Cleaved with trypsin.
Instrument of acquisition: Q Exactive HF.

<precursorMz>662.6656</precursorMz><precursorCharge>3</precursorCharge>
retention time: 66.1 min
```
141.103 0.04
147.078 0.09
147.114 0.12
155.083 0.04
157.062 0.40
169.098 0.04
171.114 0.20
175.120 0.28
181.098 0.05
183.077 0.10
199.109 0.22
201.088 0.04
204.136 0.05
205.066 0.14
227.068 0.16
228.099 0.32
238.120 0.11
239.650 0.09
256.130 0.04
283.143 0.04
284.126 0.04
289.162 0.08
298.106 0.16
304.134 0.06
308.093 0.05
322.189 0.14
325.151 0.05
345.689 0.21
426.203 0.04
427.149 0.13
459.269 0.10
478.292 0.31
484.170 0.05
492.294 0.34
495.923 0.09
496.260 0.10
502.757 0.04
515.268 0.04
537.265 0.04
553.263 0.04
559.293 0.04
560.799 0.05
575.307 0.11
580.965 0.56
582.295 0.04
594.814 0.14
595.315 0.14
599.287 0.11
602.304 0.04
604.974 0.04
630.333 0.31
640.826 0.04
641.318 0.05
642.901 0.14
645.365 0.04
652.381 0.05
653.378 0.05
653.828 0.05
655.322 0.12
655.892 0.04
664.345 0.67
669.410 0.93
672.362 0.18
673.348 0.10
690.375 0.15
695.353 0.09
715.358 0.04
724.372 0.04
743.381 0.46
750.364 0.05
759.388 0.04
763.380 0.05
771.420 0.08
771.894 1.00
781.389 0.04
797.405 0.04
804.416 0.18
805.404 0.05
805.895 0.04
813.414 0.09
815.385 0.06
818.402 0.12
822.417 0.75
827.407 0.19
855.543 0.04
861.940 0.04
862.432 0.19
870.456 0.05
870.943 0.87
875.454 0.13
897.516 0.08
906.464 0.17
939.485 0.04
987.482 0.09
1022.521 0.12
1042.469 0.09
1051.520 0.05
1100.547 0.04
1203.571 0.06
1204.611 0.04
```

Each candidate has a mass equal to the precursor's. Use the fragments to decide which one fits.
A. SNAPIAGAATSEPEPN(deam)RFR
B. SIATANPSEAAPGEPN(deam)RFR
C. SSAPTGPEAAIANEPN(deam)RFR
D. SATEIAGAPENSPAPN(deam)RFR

Answer: C

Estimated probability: 98%
Fragment assignments: 175.120 = y1, 322.189 = y2, 478.292 = y3, 239.650 = y3++, 690.375 = y5, 345.689 = y5++, 502.757 = y8++, 559.293 = y9++, 594.814 = y10++, 630.333 = y11++, 743.381 = y13++, 771.894 = y14++, 822.417 = y15++, 870.943 = y16++, 580.965 = y16+++, 906.464 = y17++, 575.307 = y4-H2O, 673.348 = y5-NH3, 1100.547 = y9-NH3, 763.380 = y14-NH3++, 813.414 = y15-H2O++, 861.940 = y16-H2O++, 862.432 = y16-NH3++, 157.062 = b2-H2O, 228.099 = b3-H2O, 325.151 = b4-H2O, 426.203 = b5-H2O, 147.078 = a2, 141.103 = int. AP-CO, 155.083 = int. GP, 169.098 = int. AP, 171.114 = int. PT-CO, 181.098 = int. PT-H2O, 183.077 = int. EA-H2O, 199.109 = int. PT, 201.088 = int. EA, 238.120 = int. SAP-H2O, 256.130 = int. SAP, 284.126 = int. GPE, 553.263 = int. PTGPEA, 595.315 = y10++ iso1